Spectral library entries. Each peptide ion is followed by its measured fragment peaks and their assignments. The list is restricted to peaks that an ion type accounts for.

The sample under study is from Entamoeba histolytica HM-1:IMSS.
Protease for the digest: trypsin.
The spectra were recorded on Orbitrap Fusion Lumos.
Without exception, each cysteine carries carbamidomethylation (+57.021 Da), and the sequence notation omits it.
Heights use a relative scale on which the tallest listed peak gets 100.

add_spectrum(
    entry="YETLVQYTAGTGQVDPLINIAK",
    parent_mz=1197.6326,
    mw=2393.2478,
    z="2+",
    peaks={187.144: (6.1, "int. TL-CO"), 213.160: (3.7, "int. LV"), 215.139: (11.0, "int. TL"), 218.150: (12.9, "y(2)+"), 228.134: (13.7, "int. VQ"), 265.119: (7.0, "a(2)+"), 292.130: (7.2, "int. QY"), 293.113: (27.4, "b(2)+"), 314.208: (9.7, "y(3)-NH3+"), 326.171: (6.6, "int. DPL"), 331.234: (8.0, "y(3)+"), 341.218: (8.3, "int. LVQ"), 344.182: (4.1, "int. ETL"), 375.168: (4.4, "int. QYT-H2O"), 376.150: (29.3, "b(3)-H2O+"), 391.198: (4.0, "int. VQY"), 393.178: (4.3, "int. QYT"), 394.161: (39.0, "b(3)+"), 425.240: (4.7, "int. VDPL"), 438.272: (9.7, "int. PLIN"), 442.266: (4.1, "int. TLVQ"), 443.252: (7.1, "int. ETLV"), 445.277: (32.3, "y(4)+"), 479.252: (7.6, "a(4)+"), 489.234: (26.3, "b(4)-H2O+"), 507.246: (17.2, "b(4)+"), 551.357: (9.8, "int. PLINI"), 558.362: (12.9, "y(5)+"), 578.319: (7.8, "a(5)+"), 588.303: (9.2, "b(5)-H2O+"), 606.313: (9.6, "b(5)+"), 622.393: (5.2, "int. PLINIA"), 706.379: (3.7, "a(6)+"), 716.359: (5.6, "b(6)-H2O+"), 734.372: (8.3, "b(6)+"), 751.475: (5.5, "y(7)-NH3+"), 768.497: (100.0, "y(7)+"), 883.523: (22.5, "y(8)+"), 897.442: (7.4, "b(7)+"), 982.591: (10.0, "y(9)+"), 1110.645: (4.1, "y(10)+"), 1167.674: (22.7, "y(11)+"), 1268.716: (8.1, "y(12)+"), 1325.741: (38.7, "y(13)+"), 1396.777: (26.1, "y(14)+"), 1480.812: (3.7, "y(15)-NH3+"), 1497.828: (36.2, "y(15)+"), 1642.880: (5.0, "y(16)-H2O+"), 1643.863: (4.0, "y(16)-NH3+"), 1660.891: (27.0, "y(16)+"), 1770.942: (3.9, "y(17)-H2O+"), 1771.924: (16.3, "y(17)-NH3+"), 1788.950: (19.4, "y(17)+"), 1888.016: (5.6, "y(18)+")}
)
Confidence: 99%

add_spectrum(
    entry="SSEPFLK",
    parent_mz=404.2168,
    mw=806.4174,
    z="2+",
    peaks={86.096: (100.0, "imm L/I"), 102.055: (60.7, "imm E"), 120.081: (34.1, "imm F"), 129.102: (44.3, "y(1)-H2O+"), 130.086: (22.5, "y(1)-NH3+"), 147.076: (56.3, "a(2)+"), 147.113: (59.2, "y(1)+"), 157.061: (23.6, "b(2)-H2O+"), 175.071: (31.0, "b(2)+"), 189.088: (10.1, "int. SE-CO"), 199.072: (11.6, "int. SE-H2O"), 217.083: (9.4, "int. SE"), 217.133: (12.5, "int. PF-CO"), 245.128: (32.4, "int. PF"), 252.663: (4.9, "y(4)++"), 260.197: (33.2, "y(2)+"), 286.105: (8.0, "b(3)-H2O+"), 358.213: (17.3, "int. PFL"), 407.265: (13.4, "y(3)+"), 504.318: (71.5, "y(4)+"), 615.349: (25.0, "y(5)-H2O+"), 633.363: (11.2, "y(5)+"), 702.383: (4.8, "y(6)-H2O+"), 720.390: (22.5, "y(6)+")}
)
Confidence: 99%

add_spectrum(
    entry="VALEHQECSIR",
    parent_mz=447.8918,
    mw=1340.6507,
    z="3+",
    peaks={143.118: (55.7, "a(2)+"), 157.134: (29.6, "int. AL-CO"), 171.113: (28.7, "b(2)+"), 175.119: (22.0, "y(1)+"), 185.129: (14.3, "int. AL"), 215.139: (10.3, "int. LE-CO"), 243.134: (4.4, "int. LE"), 249.098: (15.9, "int. EH-H2O"), 266.125: (8.5, "int. HQ"), 267.109: (16.3, "int. EH"), 288.203: (3.7, "y(2)+"), 358.208: (4.8, "y(3)-NH3+"), 362.182: (3.5, "int. LEH-H2O"), 375.234: (8.7, "y(3)+"), 377.157: (4.9, "int. EHQ-H2O"), 380.193: (10.2, "int. LEH"), 387.682: (5.6, "y(6)-H2O++"), 395.168: (4.7, "int. EHQ"), 451.230: (7.1, "int. ALEH"), 456.705: (3.4, "y(7)-NH3++"), 465.217: (100.0, "y(7)++"), 508.253: (3.5, "int. LEHQ"), 520.732: (29.8, "y(8)-H2O++"), 529.738: (23.7, "y(8)++"), 535.265: (20.7, "y(4)+"), 577.766: (6.4, "y(9)-NH3++"), 586.280: (34.6, "y(9)++"), 612.792: (4.8, "y(10)-H2O++"), 613.290: (9.6, "y(10)-NH3++"), 621.798: (74.1, "y(10)++"), 664.308: (40.8, "y(5)+"), 774.357: (7.2, "y(6)-H2O+"), 775.342: (10.3, "y(6)-NH3+"), 792.366: (84.7, "y(6)+"), 929.426: (38.7, "y(7)+"), 1058.466: (19.1, "y(8)+")}
)
Confidence: 99%